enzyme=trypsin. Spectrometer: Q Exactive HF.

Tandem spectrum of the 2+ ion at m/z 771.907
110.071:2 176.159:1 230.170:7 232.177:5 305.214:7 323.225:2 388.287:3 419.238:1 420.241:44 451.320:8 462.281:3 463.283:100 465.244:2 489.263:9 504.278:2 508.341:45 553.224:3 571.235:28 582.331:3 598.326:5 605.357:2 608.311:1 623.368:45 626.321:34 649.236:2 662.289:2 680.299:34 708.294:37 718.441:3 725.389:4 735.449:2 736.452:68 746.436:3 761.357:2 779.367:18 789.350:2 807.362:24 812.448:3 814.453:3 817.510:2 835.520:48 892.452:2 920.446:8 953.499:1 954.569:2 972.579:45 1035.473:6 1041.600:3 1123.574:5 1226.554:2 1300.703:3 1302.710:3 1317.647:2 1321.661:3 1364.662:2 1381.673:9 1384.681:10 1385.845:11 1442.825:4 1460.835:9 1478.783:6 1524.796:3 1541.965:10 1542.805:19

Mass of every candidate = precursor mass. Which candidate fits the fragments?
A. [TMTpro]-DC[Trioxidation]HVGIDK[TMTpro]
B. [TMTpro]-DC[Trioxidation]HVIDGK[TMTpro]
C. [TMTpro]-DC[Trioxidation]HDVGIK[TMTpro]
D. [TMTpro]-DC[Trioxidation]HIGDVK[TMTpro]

It is B, [TMTpro]-DC[Trioxidation]HVIDGK[TMTpro]. Count of matched b and y ions: 9 for A, 13 for B, 7 for C and 7 for D.

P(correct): 90%
Marked peaks: H immonium (110.071), intact tag (305.214), b1 (420.241), y1 (451.320), internal-HVID (465.244), y2 (508.341), b2-H2O (553.224), b2 (571.235), y3-H2O (605.357), y3 (623.368), a3 (680.299), b3 (708.294), y4-H2O (718.441), y4 (736.452), a4 (779.367), b4-H2O (789.350), b4 (807.362), y5-H2O (817.510), y5 (835.520), a5 (892.452), b5 (920.446), y6-H2O (954.569), y6 (972.579), b6 (1035.473), y7 (1123.574), precursor (1542.805)